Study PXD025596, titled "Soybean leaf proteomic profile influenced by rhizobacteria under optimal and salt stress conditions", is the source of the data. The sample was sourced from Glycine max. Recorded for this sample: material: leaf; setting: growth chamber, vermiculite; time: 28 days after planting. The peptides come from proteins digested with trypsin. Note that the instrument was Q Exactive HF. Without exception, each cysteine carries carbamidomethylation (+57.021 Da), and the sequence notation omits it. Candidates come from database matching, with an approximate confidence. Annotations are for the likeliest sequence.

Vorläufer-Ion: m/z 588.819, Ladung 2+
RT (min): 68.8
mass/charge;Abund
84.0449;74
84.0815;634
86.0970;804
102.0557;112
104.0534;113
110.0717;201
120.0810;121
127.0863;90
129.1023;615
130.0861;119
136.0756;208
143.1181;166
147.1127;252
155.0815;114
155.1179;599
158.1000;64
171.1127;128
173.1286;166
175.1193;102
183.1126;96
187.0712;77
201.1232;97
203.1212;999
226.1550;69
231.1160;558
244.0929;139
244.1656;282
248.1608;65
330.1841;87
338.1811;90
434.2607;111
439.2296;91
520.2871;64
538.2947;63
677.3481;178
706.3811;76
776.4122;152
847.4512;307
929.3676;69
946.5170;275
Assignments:
203.12: a2
86.10: L/I immonium
84.08: K-NH3 immonium
129.10: y1-H2O
231.12: b2
847.45: y8
946.52: y9
147.11: y1
677.35: y6
143.12: int. VA-CO
173.13: int. SI-CO
776.41: y7
244.09: int. NE
171.11: int. VA
130.09: y1-NH3
104.05: M immonium
102.06: E immonium
434.26: y4
201.12: int. SI
183.11: int. SI-H2O
330.18: b3
84.04: E-H2O immonium
Peptide matches:
1. VMVAVNESSIK, confident, 99%
PTMs: none | Elemental formula: C50H89N13O17S | Bonds covered: 6 of 10 | Source protein: UspA domain-containing protein (LOC100818031, I1N5P1) | Protein positions: 8-18